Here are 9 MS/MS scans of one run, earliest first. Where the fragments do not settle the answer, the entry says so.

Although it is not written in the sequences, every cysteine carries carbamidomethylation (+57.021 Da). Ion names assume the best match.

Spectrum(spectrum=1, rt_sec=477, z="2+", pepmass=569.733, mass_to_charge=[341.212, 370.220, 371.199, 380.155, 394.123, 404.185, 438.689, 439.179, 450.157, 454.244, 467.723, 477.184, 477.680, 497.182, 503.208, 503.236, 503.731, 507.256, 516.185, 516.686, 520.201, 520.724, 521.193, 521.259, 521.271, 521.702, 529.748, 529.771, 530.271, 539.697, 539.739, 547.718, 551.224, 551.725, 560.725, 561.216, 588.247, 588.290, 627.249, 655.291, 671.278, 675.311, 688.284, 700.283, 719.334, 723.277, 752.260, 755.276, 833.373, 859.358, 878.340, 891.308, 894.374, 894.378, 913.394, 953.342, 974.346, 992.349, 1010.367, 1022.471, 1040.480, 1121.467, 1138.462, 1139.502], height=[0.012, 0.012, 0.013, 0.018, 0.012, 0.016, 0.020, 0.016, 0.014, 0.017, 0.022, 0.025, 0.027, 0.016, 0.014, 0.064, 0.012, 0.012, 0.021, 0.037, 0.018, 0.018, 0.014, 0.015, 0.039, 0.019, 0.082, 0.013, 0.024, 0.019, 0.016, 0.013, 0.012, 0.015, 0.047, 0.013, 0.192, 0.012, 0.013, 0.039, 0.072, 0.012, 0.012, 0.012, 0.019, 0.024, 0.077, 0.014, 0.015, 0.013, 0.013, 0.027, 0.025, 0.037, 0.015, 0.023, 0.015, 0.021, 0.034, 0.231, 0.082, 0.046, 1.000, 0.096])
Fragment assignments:
y4: 588.247
y7: 953.342
y7^2: 477.184
y8: 1010.367
b5: 551.224
b7: 891.308
b8: 992.349
y5-H3PO4: 671.278
b8-H3PO4: 894.374
b8-H2O: 974.346
precursor-H2O^2: 560.725
precursor-NH3^2: 561.216
precursor: 1138.462
Proposed sequence: KGPST(ph)PY(ph)TK (fairly high, 85%); KGPS(ph)TPY(ph)TK (very low, 15%)
Same sequence; the site is what is uncertain.
Explained intensity: 51%; Bonds covered: 5 of 8; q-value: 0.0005

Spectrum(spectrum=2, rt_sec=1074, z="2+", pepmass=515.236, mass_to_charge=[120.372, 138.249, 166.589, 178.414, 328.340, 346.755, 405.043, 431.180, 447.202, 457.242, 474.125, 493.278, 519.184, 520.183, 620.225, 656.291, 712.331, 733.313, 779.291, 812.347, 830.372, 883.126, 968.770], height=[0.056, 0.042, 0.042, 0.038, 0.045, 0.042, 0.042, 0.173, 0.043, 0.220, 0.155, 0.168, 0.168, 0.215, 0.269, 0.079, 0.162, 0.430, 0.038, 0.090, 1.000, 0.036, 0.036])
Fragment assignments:
y3: 519.184
y4: 620.225
y5: 733.313
y6: 830.372
y6-H2O: 812.347
b5-H2O: 493.278
internal TY(ph)E: 474.125
Proposed sequence: QAPLTY(ph)EK (high, 99%)
Explained intensity: 64%; Bonds covered: 4 of 7; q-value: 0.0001

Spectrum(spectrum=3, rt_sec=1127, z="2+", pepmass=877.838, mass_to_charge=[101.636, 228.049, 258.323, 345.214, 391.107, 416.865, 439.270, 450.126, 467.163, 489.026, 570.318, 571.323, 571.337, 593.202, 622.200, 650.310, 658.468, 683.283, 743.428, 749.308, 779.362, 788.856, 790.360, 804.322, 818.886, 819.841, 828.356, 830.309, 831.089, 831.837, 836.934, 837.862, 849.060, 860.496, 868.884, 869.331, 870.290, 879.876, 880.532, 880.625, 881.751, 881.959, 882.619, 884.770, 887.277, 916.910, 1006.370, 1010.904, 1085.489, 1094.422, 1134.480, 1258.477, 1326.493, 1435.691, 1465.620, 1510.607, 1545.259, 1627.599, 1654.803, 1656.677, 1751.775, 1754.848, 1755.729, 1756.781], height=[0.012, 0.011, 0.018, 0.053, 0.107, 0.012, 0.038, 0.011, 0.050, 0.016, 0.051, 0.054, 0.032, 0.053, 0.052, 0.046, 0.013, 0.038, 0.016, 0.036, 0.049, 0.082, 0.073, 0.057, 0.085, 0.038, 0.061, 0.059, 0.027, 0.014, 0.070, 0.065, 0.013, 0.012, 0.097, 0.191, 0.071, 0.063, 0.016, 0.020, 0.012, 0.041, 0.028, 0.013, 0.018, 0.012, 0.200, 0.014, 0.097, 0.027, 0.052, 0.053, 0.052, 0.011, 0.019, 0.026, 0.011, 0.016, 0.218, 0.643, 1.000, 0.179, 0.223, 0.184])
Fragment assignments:
y8: 1006.370
y9: 1134.480
b2: 391.107
b8: 1094.422
y6-H3PO4: 650.310
y7-H3PO4: 779.362
b10-H3PO4: 1326.493
b12-H3PO4: 1510.607
precursor-NH3^2: 869.331
Proposed sequence: FY(ph)ETKEESYS(ph)PSK (low, 50%); FY(ph)ETKEESYSPS(ph)K (very low, 35%)
Same sequence; the site is what is uncertain.

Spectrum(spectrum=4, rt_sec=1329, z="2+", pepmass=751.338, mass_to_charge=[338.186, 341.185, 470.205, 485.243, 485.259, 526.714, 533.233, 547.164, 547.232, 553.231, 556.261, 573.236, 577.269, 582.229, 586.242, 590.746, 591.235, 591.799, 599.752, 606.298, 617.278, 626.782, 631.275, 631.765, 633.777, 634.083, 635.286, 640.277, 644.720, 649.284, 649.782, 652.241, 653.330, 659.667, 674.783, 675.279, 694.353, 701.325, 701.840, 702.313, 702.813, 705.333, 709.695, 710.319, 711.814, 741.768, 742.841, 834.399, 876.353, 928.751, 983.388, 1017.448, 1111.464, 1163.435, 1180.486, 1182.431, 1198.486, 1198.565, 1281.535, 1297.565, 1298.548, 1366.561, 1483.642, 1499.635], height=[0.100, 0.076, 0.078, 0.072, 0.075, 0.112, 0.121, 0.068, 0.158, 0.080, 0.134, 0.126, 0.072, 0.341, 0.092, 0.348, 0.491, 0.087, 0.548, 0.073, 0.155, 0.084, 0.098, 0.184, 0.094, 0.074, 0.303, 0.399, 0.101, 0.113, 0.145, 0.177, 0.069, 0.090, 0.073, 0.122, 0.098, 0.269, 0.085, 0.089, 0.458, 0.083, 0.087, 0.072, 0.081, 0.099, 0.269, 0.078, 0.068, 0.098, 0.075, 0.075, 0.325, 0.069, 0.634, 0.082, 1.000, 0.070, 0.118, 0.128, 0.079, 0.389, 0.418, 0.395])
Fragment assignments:
y9: 1017.448
b4: 485.243
b6: 653.330
b8: 983.388
b9: 1111.464
b10: 1198.486
b10^2: 599.752
b11: 1297.565
b11^2: 649.284
b9-H2O^2: 547.232
b10-H2O: 1180.486
b10-H2O^2: 590.746
b10-NH3^2: 591.235
b11-H2O^2: 640.277
b12-H2O: 1366.561
b11^2 iso1: 649.782
Proposed sequence: QAERPASY(ph)QSVSV (high, 98%)
Explained intensity: 44%; Bonds covered: 6 of 12

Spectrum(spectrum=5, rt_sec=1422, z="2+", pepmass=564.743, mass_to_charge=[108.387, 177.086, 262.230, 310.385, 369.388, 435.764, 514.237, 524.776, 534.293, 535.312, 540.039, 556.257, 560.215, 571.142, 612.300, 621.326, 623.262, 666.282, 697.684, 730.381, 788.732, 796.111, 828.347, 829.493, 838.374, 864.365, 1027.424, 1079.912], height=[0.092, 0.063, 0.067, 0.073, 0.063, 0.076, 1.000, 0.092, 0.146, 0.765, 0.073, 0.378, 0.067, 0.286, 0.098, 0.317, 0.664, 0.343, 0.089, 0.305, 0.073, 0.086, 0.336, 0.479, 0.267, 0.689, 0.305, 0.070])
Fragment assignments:
y4: 534.293
y5: 621.326
y6: 864.365
y7: 1027.424
Proposed sequence: TYY(ph)SPVYR (high, 98%)
Explained intensity: 20%; Bonds covered: 4 of 7; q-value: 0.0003

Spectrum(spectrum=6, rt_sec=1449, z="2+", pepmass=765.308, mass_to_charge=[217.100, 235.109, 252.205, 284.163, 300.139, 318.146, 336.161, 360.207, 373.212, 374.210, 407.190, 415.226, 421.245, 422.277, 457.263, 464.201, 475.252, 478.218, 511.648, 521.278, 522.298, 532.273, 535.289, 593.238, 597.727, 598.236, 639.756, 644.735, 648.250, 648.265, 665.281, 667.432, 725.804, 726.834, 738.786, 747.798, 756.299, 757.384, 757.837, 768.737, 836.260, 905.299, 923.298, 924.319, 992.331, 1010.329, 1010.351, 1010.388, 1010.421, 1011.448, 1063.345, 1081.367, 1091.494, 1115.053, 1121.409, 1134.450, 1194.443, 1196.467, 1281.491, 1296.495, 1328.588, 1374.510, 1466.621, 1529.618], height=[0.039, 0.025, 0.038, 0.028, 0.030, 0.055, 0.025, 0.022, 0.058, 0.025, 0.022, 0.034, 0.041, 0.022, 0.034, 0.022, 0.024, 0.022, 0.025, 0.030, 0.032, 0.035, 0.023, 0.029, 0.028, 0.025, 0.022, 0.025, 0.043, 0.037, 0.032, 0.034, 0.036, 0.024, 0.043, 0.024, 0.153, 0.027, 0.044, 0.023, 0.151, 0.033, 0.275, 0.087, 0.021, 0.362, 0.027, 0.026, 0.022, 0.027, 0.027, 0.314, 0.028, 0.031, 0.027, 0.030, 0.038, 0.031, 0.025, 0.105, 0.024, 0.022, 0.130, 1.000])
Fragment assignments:
y3: 464.201
y4: 593.238
y5: 836.260
y6: 923.298
y7: 1010.329
y8: 1081.367
y9: 1194.443
y9^2: 597.727
y10^2: 648.250
b2: 235.109
b3: 336.161
y6-H2O: 905.299
y7-H2O: 992.331
y8-H2O: 1063.345
b2-H2O: 217.100
b3-H2O: 318.146
precursor-H2O^2: 756.299
Proposed sequence: FSTIASSY(ph)EECR (high, 98%)
Explained intensity: 39%; Bonds covered: 8 of 11

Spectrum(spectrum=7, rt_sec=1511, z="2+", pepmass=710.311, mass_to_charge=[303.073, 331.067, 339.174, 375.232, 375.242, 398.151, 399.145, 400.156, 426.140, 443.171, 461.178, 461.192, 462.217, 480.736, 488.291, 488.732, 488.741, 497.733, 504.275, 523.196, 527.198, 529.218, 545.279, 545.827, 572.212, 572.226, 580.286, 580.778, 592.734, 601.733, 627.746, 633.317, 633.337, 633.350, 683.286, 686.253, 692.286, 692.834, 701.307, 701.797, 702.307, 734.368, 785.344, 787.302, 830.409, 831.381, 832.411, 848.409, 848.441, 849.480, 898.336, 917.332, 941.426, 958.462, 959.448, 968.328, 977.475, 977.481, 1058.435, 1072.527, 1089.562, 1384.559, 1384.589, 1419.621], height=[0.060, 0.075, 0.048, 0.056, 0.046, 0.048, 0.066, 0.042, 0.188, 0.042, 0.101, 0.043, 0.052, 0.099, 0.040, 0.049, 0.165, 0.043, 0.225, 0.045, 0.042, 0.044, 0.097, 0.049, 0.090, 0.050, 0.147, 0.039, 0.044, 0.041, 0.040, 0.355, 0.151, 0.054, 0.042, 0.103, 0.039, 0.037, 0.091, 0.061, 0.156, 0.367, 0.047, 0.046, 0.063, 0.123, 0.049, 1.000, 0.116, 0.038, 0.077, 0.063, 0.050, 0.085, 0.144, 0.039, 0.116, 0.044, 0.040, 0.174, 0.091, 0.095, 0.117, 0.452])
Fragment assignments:
y3: 375.232
y4: 504.275
y5: 633.317
y6: 734.368
y7: 848.409
y8^2: 488.741
y9: 1089.562
y9^2: 545.279
b2: 331.067
b4: 572.212
b5: 686.253
b6: 787.302
y7-H2O: 830.409
y7-NH3: 831.381
y8-H2O: 958.462
y8-NH3: 959.448
y9-NH3: 1072.527
y10-NH3^2: 580.286
b3-H2O: 426.140
b7-H2O: 898.336
a2: 303.073
precursor-H2O^2: 701.307
precursor-NH3^2: 701.797
precursor: 1419.621
Proposed sequence: Y(ph)SLQNTEESLR (high, 99%)
Explained intensity: 64%; Bonds covered: 7 of 10; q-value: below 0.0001

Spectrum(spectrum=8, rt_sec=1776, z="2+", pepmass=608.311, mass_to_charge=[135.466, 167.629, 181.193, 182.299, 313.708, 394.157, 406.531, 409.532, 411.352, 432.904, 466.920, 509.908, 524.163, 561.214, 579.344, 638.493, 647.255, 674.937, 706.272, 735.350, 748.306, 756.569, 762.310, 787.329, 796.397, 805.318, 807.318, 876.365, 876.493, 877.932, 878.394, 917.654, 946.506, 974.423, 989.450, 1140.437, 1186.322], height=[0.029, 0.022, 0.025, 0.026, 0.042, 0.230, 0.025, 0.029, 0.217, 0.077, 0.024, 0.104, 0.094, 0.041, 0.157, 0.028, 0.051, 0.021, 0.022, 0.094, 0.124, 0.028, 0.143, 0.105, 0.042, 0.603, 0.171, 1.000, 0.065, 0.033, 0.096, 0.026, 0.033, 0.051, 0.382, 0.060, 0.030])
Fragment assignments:
y5: 647.255
y6: 748.306
y8: 876.365
y9: 989.450
Proposed sequence: LIIAGTSAY(ph)AR (high, 99%)
Explained intensity: 36%; Bonds covered: 4 of 10

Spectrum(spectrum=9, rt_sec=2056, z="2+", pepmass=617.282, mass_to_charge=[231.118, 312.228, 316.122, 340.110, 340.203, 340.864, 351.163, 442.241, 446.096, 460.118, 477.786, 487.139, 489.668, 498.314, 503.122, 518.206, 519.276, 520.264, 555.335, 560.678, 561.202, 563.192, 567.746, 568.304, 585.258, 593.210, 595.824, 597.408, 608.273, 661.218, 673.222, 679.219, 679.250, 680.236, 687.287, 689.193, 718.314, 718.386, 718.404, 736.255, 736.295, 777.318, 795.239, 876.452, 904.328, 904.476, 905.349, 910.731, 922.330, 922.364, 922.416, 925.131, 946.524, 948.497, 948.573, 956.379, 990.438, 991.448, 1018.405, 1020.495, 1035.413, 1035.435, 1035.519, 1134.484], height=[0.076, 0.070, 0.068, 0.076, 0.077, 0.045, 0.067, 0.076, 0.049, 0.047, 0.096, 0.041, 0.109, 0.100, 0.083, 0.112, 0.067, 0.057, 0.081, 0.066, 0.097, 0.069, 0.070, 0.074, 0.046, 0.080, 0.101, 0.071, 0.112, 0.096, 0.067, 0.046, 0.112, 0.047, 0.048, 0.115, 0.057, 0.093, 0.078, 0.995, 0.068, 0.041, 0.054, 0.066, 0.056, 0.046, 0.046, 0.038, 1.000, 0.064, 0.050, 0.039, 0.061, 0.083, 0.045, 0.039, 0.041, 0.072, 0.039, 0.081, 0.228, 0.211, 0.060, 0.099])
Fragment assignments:
y6: 736.255
y7: 922.330
y8: 1035.413
y8^2: 518.206
y9: 1134.484
y9^2: 567.746
b3: 312.228
b4: 498.314
b5: 555.335
y5-H2O: 661.218
y7-H2O: 904.328
y8-NH3: 1018.405
precursor-H2O^2: 608.273
internal SDY(ph): 446.096
Proposed sequence: VVLWGSDY(ph)SK (high, 98%)
Explained intensity: 47%; Bonds covered: 5 of 9; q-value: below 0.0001

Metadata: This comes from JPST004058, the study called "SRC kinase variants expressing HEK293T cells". The sample was prepared from Homo sapiens. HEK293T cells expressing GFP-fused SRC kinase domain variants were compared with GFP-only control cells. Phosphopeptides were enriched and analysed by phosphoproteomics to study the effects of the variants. The sample: strain: HEK293T; material: cell lysate; extract: TiO2 phosphopeptide enrichment. Protein cleavage by trypsin.